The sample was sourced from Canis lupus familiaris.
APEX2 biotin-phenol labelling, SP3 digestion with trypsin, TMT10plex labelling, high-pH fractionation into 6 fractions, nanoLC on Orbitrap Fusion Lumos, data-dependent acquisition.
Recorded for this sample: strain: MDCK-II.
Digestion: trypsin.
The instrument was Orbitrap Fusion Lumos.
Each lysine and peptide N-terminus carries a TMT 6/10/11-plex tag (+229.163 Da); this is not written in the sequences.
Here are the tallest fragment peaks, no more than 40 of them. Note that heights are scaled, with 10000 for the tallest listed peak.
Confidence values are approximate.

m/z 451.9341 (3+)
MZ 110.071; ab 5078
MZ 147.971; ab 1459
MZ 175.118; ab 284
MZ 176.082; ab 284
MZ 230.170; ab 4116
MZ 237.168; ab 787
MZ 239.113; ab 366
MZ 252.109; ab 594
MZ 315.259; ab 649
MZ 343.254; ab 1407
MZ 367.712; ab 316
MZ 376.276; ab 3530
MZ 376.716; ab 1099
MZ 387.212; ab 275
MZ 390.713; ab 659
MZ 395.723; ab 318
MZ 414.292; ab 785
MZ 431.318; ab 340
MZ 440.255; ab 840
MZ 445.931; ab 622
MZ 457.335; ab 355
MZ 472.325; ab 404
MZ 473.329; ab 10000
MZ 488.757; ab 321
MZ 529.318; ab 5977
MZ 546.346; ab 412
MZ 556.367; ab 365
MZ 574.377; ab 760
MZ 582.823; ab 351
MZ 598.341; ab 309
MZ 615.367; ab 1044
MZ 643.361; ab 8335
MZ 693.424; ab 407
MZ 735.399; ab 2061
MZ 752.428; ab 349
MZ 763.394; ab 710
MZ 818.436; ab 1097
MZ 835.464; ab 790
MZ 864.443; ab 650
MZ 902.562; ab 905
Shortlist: {"IADNHTPK": "confident"}
Modifications: only the fixed ones
Chemical formula: C54[13C]8H102N14[15N]2O17
Theoretical neutral mass: 1352.7818 Da
Error: -1.0 ppm
Explained intensity: 79%
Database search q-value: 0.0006
Explained peaks: 110.071 imm. H; 230.170 tag ion; 237.168 y_2(2+); 239.113 int(HT); 252.109 int(NH); 315.259 a_1; 343.254 b_1; 376.276 y_1; 390.713 b_5(2+); 414.292 b_2; 445.931 precursor-H2O(3+); 473.329 y_2; 529.318 b_3; 556.367 y_3-H2O; 574.377 y_3; 615.367 a_4; 643.361 b_4; 693.424 y_4-H2O; 763.394 b_5-NH3; 864.443 b_6-NH3